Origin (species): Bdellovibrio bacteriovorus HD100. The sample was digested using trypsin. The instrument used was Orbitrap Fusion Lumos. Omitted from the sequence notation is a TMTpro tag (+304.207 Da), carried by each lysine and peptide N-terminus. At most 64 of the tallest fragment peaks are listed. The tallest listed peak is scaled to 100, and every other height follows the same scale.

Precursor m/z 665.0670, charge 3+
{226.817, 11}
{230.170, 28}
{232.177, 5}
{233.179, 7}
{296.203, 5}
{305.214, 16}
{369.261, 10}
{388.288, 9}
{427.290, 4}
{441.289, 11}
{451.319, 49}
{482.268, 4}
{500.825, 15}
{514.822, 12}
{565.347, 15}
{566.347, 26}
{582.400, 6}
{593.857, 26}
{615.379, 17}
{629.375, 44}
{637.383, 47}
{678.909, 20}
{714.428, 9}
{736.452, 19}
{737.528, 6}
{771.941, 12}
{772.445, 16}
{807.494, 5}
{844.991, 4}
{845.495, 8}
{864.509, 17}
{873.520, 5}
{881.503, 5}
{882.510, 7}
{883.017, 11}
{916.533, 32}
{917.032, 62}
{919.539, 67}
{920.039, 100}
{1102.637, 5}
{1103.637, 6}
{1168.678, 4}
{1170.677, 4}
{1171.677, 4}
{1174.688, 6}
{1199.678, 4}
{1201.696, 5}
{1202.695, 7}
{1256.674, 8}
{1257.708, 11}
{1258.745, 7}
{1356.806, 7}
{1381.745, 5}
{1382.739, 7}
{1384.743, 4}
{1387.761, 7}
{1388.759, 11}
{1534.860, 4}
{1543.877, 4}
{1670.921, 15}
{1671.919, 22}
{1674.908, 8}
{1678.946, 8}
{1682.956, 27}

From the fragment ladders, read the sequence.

From precursor m/z 665.0670 and charge 3+, the neutral mass comes to 1992.179 Da.

Start at 19.018 (water plus a proton) and follow the y series from the C-terminus:
y1 451.319: +432.301 = K(+304.21)
y2 566.347: +115.028 = D
y3 637.383: +71.036 = A
y4 736.452: +99.069 = V
y5 807.494: +71.042 = A
y6 864.509: +57.015 = G
y? 1256.674: +392.165 = residues not identified by this step
Taking the last y ion from MH+ leaves 736.51 = K(+304.21) with the terminal +304.21

That gives K<gap 392.165>GAVADK; these steps do not settle the rest.

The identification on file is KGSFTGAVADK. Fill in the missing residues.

Gap 392.165 -> GSFT (392.170)
Peptide mass: 1992.183 Da (calculated).

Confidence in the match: high
What each peak is:
y1: 451.319
y3: 637.383
b7²⁺: 629.375
b6²⁺: 593.857
y2: 566.347
b8²⁺: 678.909
y4: 736.452
y6: 864.509
cleaved tag: 305.214
b10²⁺ isotope: 772.445
b5²⁺: 565.347
b10²⁺: 771.941
b4²⁺: 514.822
b3²⁺: 441.289
b1²⁺: 369.261
b9²⁺: 714.428
y10: 1256.674
b8: 1356.806
y5: 807.494